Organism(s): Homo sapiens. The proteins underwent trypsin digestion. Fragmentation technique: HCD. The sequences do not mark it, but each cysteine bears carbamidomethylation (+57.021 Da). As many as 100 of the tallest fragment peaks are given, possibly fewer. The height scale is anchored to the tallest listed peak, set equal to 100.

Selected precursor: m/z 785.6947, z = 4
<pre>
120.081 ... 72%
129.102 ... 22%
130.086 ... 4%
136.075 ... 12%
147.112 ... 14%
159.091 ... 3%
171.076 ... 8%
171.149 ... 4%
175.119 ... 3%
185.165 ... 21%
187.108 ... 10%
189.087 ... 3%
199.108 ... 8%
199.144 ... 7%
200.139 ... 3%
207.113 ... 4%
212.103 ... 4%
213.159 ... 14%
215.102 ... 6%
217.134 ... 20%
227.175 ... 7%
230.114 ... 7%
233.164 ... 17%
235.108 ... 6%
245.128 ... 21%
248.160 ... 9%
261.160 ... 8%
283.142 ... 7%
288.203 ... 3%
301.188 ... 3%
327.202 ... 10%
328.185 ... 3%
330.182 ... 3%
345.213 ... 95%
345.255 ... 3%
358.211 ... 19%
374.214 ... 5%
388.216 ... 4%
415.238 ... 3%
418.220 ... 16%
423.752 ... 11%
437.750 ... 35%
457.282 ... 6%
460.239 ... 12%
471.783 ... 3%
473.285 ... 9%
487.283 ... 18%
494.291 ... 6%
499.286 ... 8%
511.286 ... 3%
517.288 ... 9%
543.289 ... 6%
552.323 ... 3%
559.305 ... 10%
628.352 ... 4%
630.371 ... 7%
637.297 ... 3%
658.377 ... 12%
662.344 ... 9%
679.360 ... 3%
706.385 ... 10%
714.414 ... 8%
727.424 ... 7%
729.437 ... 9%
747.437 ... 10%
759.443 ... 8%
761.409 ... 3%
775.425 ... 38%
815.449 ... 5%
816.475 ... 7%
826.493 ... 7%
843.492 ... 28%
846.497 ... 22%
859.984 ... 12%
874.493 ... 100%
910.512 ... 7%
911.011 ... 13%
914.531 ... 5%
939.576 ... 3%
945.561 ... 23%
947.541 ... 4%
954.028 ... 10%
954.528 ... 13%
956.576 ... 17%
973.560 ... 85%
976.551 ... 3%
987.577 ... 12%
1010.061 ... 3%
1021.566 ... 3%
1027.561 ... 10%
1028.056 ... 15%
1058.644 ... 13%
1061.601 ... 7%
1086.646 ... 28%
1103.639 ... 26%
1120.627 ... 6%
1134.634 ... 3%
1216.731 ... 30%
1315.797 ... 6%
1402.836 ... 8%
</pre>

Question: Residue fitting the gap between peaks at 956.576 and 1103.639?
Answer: The spacing of 147.063 matches phenylalanine (F), whose residue mass is 147.068.

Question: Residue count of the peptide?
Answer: Length: 28 residues.

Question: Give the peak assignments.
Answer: y(1) (147.11), y(2) (248.16), y(3) (345.21), y(4) (460.24), y(5) (559.31), y(6) (658.38), y(8) (843.49), y(9) (956.58), y(10) (1103.64), y(10)(2+) (552.32), y(11) (1216.73), y(12) (1315.80), y(13) (1402.84), y(15)(2+) (816.48), y(16)(2+) (859.98), y(17)(2+) (910.51), y(18)(2+) (954.03), y(19)(2+) (1027.56), b(3) (418.22), b(5) (662.34), b(6) (775.43), b(6)(2+) (388.22), b(7) (874.49), b(7)(2+) (437.75), b(8) (973.56), b(8)(2+) (487.28), b(9) (1086.65), y(1)-H2O (129.10), y(1)-NH3 (130.09), y(3)-H2O (327.20), y(3)-NH3 (328.19), b(18)-H2O(2+) (1010.06), a(7) (846.50), a(8) (945.56), a(9) (1058.64), int ST-H2O (171.08), int VV-CO (171.15), int LV-CO (185.17), int SV (187.11), int ST (189.09), int PT (199.11), int VV (199.14), int FS-CO (207.11), int TQ-H2O (212.10), int LV (213.16), int VD (215.10), int PF-CO (217.13), int TQ (230.11), int FL-CO (233.16), int FS (235.11), int PF (245.13), int FL (261.16), int PFL (358.21), int PFLV (457.28), imm(F) (120.08), y(17)(2+) iso1 (911.01), y(18)(2+) iso1 (954.53), y(19)(2+) iso1 (1028.06)

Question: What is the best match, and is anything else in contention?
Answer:
- FNRPFLVVIFSTSTQSVLFLGKVVDPTK - confident

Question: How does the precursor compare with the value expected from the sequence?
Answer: The theoretical m/z is 785.6943, which gives an error of +0.5 ppm.

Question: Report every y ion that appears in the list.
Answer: y1, y2, y3, y4, y5, y6, y8, y9, y10, y11, y12, y13, y15, y16, y17, y18 and y19.

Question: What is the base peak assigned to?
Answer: That's b(7) at m/z 874.493, in other words the first 7 residues (FNRPFLV), charge 1+.